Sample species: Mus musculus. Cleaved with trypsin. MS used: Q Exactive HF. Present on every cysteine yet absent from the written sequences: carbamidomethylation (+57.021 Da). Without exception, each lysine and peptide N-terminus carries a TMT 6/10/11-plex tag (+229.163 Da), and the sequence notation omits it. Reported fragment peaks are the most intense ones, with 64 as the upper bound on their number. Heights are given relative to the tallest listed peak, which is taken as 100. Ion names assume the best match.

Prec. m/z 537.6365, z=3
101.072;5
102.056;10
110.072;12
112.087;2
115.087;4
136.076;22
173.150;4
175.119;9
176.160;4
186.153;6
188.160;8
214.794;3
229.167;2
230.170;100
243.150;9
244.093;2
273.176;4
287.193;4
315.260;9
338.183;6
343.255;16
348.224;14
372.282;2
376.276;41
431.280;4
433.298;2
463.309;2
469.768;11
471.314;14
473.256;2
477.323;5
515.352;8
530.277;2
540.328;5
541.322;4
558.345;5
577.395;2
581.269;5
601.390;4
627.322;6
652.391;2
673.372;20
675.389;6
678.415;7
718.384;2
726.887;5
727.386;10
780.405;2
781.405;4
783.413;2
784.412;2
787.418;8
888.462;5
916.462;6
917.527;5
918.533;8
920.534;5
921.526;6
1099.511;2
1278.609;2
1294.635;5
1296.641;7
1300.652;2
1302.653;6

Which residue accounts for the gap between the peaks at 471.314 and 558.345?
The gap comes to 87.031. The residue that fits is serine (S), residue mass 87.032.

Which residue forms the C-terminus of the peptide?
The residue is lysine (K).

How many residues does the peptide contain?
9 residues long.

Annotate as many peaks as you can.
376.276 = y1 +K, 348.224 = y3^2 +YR, 469.768 = y5^2 +NE, 343.255 = b1 +L, 471.314 = b2 +Q, 558.345 = b3 +S, 673.372 = b4 +D, 787.418 = b5 +N, 916.462 = b6 +E, 515.352 = y2-NH3, 678.415 = y3-NH3, 541.322 = b3-NH3, 315.260 = a1, 888.462 = a6, 101.072 = imm(Q), 102.056 = imm(E), 112.087 = imm(R-NH3), 136.076 = imm(Y), 230.170 = whole tag

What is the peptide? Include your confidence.
LQSDNEYRK
Assignment confidence: almost certain, 99%

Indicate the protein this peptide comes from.
Nebulin-related-anchoring protein (Nrap, Q80XB4), residues 1580 to 1588.

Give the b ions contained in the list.
b1, b2, b3, b4, b5 and b6.

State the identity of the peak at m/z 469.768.
What appears at m/z 469.768 is y5^2, namely the last 5 residues (NEYRK), charge 2+.